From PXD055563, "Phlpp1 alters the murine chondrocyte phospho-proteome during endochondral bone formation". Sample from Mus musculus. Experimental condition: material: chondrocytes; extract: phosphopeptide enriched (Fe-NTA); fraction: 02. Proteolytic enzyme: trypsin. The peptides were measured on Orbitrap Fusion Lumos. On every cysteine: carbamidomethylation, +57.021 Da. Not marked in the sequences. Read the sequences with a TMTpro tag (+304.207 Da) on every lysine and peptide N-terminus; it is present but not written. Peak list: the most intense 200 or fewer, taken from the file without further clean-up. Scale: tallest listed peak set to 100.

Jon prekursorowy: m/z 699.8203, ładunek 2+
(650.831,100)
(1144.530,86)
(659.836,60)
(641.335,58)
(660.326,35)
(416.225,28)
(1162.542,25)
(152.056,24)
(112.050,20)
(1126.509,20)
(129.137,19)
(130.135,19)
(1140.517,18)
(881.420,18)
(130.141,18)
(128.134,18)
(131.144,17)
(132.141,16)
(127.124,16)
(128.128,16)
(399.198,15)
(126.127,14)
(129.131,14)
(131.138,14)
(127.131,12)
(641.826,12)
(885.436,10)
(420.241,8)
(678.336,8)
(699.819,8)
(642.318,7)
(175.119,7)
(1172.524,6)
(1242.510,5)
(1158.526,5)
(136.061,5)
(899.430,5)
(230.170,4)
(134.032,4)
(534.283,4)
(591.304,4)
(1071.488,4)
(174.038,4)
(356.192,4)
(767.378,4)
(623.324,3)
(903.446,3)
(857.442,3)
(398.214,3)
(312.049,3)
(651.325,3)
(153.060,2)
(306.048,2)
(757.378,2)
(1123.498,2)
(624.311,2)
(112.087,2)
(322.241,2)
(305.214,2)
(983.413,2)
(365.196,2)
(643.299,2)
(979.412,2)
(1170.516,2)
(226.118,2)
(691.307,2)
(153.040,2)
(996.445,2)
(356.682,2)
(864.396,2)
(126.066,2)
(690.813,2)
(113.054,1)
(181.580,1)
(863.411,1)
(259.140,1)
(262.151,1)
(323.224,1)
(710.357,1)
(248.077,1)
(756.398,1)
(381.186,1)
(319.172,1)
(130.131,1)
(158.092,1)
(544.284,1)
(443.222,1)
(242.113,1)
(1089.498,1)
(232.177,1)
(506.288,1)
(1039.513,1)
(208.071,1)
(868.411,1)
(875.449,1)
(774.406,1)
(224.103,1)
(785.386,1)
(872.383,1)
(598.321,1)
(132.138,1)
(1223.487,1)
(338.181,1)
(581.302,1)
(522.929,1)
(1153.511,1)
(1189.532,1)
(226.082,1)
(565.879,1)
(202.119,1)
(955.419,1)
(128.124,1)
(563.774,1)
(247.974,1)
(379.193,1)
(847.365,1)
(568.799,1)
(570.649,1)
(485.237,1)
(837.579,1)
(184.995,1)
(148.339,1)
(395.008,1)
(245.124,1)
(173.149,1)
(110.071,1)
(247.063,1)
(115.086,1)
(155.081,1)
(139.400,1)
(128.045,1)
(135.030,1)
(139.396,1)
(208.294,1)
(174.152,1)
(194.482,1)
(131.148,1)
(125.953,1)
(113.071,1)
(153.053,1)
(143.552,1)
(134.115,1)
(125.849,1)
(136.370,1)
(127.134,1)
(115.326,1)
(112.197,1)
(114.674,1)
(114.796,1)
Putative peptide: DNGS[Phospho]PQPGSR
Probability: 0.99
Mass error: -0.0 ppm
Bonds covered: 9 of 9
Residues whose order the peaks leave open: none
Annotation: y1 (175.119); y2 (262.151); y3 (319.172); y4 (416.225); y5 (544.284); y6 (641.335); b1 (420.241); b2 (534.283); b3 (591.304); b6 (983.413); y1-17 (158.092); y2-17 (245.124); y4-18 (398.214); y4-17 (399.198); y6-18 (623.324); y6-17 (624.311); y7-98 (710.357); y8-98 (767.378); y9-98 (881.420); b4-98 (660.326); b5-98 (757.378); b6-98 (885.436); b8-98 (1039.513); a2 (506.288); a6 (955.419); precursor-98^2+ (650.831); precursor-18^2+ (690.813); precursor-17^2+ (691.307); precursor^2+ (699.819); internal PG (155.081); internal PGS-18 (224.103); internal PQ (226.118); internal PGS (242.113); R-17 immonium (112.087); intact tag (305.214); reporter (126.127); reporter (127.124); reporter (127.131); reporter (127.134); reporter (128.124); reporter (128.128); reporter (128.134); reporter (129.131); reporter (129.137); reporter (130.131); reporter (130.135); reporter (130.141); reporter (131.138); reporter (131.144); reporter (131.148); reporter (132.138); reporter (132.141)